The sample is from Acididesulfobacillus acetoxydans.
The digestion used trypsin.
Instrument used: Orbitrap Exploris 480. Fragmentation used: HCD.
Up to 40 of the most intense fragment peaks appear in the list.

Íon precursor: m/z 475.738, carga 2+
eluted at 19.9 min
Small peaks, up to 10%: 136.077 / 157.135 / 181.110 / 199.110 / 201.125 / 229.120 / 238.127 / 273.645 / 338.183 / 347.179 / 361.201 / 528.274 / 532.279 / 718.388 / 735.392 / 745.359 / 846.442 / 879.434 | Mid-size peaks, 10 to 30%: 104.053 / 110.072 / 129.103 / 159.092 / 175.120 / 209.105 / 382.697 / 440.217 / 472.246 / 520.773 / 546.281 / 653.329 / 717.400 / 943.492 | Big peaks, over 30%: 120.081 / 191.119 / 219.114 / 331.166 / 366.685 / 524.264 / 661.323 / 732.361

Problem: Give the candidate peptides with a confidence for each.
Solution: AFAHYRW, very high

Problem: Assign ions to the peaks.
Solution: 361.201 -> y2 | 524.264 -> y3 | 661.323 -> y4 | 331.166 -> y4++ | 732.361 -> y5 | 366.685 -> y5++ | 879.434 -> y6 | 440.217 -> y6++ | 219.114 -> b2 | 191.119 -> a2 | 181.110 -> int. AH-CO | 209.105 -> int. AH | 528.274 -> int. AHYR | 110.072 -> imm. H | 120.081 -> imm. F | 136.077 -> imm. Y | 159.092 -> imm. W

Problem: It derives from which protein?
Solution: Small ribosomal subunit protein uS7 (rpsG, A0A8S0XVA0), residues 150 to 156.